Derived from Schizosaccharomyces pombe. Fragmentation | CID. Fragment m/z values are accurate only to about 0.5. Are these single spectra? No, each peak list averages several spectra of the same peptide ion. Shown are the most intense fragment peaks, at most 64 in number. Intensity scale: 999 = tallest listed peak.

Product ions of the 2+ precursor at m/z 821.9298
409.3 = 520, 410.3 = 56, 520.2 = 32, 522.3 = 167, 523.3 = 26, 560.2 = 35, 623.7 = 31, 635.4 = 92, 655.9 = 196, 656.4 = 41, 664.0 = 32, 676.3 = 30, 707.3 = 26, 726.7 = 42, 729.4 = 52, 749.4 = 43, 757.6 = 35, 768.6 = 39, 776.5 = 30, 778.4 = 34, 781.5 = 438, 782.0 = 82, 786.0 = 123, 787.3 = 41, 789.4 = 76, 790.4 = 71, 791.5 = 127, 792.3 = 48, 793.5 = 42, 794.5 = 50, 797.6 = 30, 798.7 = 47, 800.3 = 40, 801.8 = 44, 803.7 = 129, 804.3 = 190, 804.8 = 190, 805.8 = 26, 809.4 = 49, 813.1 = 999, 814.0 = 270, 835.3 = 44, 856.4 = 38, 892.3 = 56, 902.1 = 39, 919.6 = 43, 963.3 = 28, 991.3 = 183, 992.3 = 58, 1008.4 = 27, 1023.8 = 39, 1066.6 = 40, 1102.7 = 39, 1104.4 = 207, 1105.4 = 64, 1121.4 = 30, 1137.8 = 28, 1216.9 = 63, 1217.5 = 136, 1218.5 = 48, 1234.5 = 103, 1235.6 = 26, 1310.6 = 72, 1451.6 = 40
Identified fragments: 409.3 (y3); 522.3 (y4); 635.4 (y5); 791.5 (y7); 919.6 (y8); 1066.6 (y9); 1310.6 (y11); 655.9 (y11^2+); 729.4 (y12^2+); 1008.4 (b9); 1121.4 (b10); 1234.5 (b11); 560.2 (b5-NH3); 707.3 (b6-NH3); 835.3 (b7-NH3); 892.3 (b8-NH3); 991.3 (b9-NH3); 1104.4 (b10-NH3); 1217.5 (b11-NH3); 813.1 (precursor-H2O^2+); 410.3 (y3 13C); 523.3 (y4 13C); 992.3 (b9-NH3 13C); 1105.4 (b10-NH3 13C); 1218.5 (b11-NH3 13C); 1235.6 (b11 13C)
Best candidate: QGFPM[+15.9949]FQGVLLPHR - 99%
Chemical formula: C76H115N21O18S
Monoisotopic mass: 1641.8450 Da
Share of listed intensity explained: 56%